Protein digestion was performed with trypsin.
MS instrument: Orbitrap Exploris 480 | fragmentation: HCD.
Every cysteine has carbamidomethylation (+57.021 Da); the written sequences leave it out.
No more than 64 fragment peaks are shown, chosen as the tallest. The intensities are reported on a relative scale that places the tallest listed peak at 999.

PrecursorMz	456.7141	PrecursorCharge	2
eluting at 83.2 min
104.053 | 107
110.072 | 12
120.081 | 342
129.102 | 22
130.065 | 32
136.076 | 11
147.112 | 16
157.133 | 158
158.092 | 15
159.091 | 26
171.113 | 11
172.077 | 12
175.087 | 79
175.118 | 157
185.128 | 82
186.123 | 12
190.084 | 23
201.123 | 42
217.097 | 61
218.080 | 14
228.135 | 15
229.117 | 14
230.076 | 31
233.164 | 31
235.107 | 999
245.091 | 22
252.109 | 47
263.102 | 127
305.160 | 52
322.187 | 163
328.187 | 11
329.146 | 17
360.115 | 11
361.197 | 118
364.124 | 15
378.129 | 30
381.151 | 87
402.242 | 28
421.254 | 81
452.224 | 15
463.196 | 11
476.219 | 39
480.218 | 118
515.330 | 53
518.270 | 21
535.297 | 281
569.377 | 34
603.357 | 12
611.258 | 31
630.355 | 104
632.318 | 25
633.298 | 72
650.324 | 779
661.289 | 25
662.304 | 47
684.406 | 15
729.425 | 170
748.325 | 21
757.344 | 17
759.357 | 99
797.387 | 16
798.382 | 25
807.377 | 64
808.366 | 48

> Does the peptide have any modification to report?
No modification to report.

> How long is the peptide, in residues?
7 residues in total.

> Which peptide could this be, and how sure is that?
DFDNVFR (0.99)

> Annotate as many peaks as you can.
120.081 (immonium F), 158.092 (y_1-NH3), 175.118 (y_1), 230.076 (int(DN)), 235.107 (a_2), 245.091 (b_2-H2O), 263.102 (b_2), 305.160 (y_2-NH3), 322.187 (y_2), 329.146 (int(DNV)), 360.115 (b_3-H2O), 378.129 (b_3), 421.254 (y_3), 518.270 (y_4-NH3), 535.297 (y_4), 632.318 (y_5-H2O), 633.298 (y_5-NH3), 650.324 (y_5), 797.387 (y_6)

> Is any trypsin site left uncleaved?
No.

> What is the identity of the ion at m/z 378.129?
The m/z 378.129 peak is b_3, meaning the first 3 residues (DFD), charge 1+.

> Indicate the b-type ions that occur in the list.
b2 and b3.

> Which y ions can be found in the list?
y1, y2, y3, y4, y5 and y6.